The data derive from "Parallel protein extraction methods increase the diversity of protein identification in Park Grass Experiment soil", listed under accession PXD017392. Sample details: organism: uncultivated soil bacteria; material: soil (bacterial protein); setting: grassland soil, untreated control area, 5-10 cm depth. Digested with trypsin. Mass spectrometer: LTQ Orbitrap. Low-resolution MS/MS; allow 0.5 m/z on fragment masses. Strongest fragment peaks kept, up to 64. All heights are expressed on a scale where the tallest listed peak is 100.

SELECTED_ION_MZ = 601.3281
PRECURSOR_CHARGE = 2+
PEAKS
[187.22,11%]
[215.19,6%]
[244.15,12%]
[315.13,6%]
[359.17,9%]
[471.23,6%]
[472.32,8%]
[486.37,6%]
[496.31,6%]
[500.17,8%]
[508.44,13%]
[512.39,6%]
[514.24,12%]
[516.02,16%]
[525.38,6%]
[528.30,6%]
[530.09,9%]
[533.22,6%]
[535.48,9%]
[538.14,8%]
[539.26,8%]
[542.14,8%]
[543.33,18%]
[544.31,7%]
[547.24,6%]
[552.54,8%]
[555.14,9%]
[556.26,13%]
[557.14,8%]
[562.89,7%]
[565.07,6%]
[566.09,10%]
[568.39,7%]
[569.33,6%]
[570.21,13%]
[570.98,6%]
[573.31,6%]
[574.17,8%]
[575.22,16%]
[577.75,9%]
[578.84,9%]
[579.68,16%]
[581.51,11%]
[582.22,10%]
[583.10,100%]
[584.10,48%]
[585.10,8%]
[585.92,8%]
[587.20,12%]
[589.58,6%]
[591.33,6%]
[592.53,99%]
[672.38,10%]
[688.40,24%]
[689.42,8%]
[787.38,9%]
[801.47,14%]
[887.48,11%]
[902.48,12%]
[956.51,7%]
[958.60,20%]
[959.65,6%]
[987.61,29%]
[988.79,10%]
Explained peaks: y2 = 244.15, y3 = 315.13, b5-H2O = 496.31, y9^2 = 508.44, b5 = 514.24, y10^2 = 566.09, y5 = 575.22, precursor-H2O^2 = 592.53, y6 = 688.40, y6 iso1 = 689.42, y7 = 787.38, b8 = 887.48, y8 = 902.48, b9 = 958.60, b9 iso1 = 959.65
Peptide call: ADLDVIM[Oxidation]IAPK
Posterior probability: 90%
PTMs: oxidation on M7
Chemical formula: C53H92N12O17S
Cleavages seen: 8 of 10
Measured neutral mass: 1200.642 Da
Order taken from the database: M7-I8, P10-K11